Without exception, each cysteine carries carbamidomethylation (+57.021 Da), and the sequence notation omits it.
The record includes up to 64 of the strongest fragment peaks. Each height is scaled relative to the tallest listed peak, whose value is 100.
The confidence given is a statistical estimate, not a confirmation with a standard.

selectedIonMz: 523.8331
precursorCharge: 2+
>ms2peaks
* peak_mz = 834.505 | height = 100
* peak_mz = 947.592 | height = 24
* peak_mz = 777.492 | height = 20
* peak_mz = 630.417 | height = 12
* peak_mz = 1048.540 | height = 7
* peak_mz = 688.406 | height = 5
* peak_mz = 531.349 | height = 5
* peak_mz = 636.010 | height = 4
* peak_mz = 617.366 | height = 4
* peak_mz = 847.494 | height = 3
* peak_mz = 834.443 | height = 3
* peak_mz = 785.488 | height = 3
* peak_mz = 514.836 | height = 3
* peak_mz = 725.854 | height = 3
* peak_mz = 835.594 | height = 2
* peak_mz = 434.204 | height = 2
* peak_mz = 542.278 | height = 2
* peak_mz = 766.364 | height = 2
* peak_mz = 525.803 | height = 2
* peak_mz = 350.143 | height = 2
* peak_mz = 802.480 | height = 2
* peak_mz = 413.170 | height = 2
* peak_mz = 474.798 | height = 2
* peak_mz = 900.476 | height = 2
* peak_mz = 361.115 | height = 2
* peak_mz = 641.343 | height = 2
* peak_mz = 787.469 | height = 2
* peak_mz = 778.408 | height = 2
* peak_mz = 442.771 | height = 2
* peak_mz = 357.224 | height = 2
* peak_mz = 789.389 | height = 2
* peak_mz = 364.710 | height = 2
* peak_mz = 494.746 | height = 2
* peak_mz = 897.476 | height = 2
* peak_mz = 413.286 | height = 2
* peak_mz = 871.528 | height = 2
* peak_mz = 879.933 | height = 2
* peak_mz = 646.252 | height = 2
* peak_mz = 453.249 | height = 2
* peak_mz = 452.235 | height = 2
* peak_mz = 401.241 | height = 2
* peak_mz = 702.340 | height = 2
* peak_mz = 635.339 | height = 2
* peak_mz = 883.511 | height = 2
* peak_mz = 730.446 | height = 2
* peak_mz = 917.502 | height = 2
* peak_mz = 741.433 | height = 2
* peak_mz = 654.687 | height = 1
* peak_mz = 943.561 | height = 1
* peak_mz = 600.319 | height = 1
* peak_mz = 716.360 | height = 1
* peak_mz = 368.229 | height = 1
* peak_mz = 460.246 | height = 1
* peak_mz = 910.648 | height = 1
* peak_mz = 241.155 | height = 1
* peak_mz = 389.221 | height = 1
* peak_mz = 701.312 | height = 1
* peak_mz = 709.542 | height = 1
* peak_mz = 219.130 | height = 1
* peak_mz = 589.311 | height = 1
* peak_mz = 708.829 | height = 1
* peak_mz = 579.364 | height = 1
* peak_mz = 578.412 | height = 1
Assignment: VLGFVKLAK(+72.02) [possible, 55%] or VLGFVK(+72.02)LAK [unlikely, 20%]
Neutral mass: 1045.652 Da
Identified fragments for the leading candidate: y1 219.130; y4 531.349; y5 630.417; y6 777.492; y7 834.505; y8 947.592

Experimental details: The sample is from Mus musculus. Recorded for this sample: material: kidney. The proteins underwent trypsin digestion. Note that the instrument was timsTOF Pro. Peaks come from MaxQuant's processed lists, in which most multiply charged fragments are given as 1+.